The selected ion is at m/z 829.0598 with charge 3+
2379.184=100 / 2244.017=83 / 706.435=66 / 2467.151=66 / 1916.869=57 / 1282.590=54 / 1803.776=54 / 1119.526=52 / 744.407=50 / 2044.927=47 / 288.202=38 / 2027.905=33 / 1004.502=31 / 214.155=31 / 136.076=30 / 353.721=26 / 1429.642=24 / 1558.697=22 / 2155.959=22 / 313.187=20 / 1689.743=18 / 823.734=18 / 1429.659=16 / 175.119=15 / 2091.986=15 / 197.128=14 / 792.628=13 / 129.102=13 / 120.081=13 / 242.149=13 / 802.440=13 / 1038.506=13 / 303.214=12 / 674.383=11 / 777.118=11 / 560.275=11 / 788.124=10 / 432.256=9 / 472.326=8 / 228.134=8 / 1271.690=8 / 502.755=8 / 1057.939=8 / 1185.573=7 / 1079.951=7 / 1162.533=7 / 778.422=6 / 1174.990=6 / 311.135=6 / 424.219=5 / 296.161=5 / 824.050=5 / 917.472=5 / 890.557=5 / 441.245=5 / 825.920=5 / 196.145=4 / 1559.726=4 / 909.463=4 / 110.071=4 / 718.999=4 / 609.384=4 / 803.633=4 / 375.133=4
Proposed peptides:
  QLAQQLNMEFYDSDQEIEKR (confidence 0.99)
Formula: C106H165N29O38S
Monoisotopic mass: 2484.1591 Da
Error: -0.6 ppm
Explained intensity: 56%
Backbone bonds with an ion: 17 of 19
Ions assigned:
mz,ion
175.119,y1
303.214,y2
432.256,y3
674.383,y5
802.440,y6
917.472,y7
1004.502,y8
502.755,y8^2
1119.526,y9
1282.590,y10
1429.659,y11
1558.697,y12
1689.743,y13
1803.776,y14
1916.869,y15
2044.927,y16
2244.017,y18
242.149,b2
313.187,b3
441.245,b4
2027.905,y16-17
2155.959,y17-17
296.161,b3-17
424.219,b4-17
778.422,b7-18
909.463,b8-18
1038.506,b9-18
1185.573,b10-18
214.155,a2
228.134,int LN
375.133,int NME
120.081,imm F
136.076,imm Y

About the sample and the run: The protein sample was treated with trypsin for digestion. Mass spectrometer: Orbitrap Fusion Lumos. Fragment m/z values are singly charged equivalents where a charge could be assigned, and as recorded otherwise.